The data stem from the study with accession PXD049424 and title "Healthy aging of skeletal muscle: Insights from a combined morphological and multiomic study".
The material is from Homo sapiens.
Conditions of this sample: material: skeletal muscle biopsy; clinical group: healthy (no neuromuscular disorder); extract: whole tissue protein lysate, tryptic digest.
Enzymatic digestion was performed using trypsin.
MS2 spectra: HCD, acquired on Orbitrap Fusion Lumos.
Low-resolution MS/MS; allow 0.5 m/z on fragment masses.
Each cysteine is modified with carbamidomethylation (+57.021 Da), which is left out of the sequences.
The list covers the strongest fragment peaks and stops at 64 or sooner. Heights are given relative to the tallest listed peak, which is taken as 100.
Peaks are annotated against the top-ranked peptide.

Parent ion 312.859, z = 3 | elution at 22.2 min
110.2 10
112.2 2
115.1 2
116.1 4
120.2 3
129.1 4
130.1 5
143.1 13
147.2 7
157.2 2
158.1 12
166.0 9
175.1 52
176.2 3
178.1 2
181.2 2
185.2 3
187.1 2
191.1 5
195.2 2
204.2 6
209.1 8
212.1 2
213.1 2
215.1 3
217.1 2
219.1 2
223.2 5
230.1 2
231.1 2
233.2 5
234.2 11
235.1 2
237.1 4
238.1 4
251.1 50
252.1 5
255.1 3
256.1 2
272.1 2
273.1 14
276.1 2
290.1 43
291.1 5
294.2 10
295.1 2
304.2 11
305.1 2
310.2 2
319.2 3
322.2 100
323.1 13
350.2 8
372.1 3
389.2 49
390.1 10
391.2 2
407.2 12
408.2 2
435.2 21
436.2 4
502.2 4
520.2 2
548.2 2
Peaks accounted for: 175.1 -> y1+ | 290.1 -> y2+ | 389.2 -> y3+ | 502.2 -> y4+ | 251.1 -> b2+ | 322.2 -> b3+ | 435.2 -> b4+ | 158.1 -> y1-NH3+ | 272.1 -> y2-H2O+ | 273.1 -> y2-NH3+ | 372.1 -> y3-NH3+ | 304.2 -> b3-H2O+ | 209.1 -> b4-H2O++ | 223.2 -> a2+ | 294.2 -> a3+ | 110.2 -> imm(H) | 390.1 -> y3+ iso1 | 436.2 -> b4+ iso1
Proposed peptides:
  IHALLVDR - probable
  HLVGLIER - outside chance
Different peptides fit this precursor.
Mods: none | Bonds covered: 6 of 7 | Precursor neutral mass: 935.555 Da